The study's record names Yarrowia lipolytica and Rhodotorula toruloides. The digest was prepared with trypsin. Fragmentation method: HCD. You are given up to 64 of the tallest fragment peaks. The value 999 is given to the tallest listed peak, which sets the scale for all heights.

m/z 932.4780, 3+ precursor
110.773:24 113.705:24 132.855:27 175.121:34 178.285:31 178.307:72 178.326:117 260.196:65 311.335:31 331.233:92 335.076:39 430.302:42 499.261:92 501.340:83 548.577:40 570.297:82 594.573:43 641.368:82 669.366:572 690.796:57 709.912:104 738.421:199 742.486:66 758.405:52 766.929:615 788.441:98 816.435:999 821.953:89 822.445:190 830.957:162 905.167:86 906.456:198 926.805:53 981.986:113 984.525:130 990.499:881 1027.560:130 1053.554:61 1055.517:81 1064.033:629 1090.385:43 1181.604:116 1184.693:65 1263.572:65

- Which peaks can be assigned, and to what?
  m/z 816.435: b7
m/z 990.499: y20^2
m/z 1064.033: y21^2
m/z 766.929: y16^2
m/z 669.366: b6
m/z 738.421: y15^2
m/z 906.456: y18^2
m/z 822.445: y17-17^2
m/z 830.957: y17^2
m/z 984.525: b9
m/z 981.986: y20-17^2
m/z 709.912: y14^2
m/z 788.441: a7
m/z 499.261: b4
m/z 331.233: y3
m/z 821.953: y17-18^2
m/z 501.340: y5
m/z 641.368: a6
m/z 570.297: b5
m/z 1055.517: y21-17^2
m/z 742.486: y8
m/z 1184.693: y12
m/z 260.196: y2
m/z 1263.572: b11
m/z 926.805: parent-17^3
m/z 430.302: y4

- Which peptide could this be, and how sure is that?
  RINDAVFPAC[+47.9847]QGGPHNNTIAAVAVALK (confidence 90%)

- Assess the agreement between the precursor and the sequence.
  The error is -2.2 ppm relative to the theoretical m/z of 932.4801.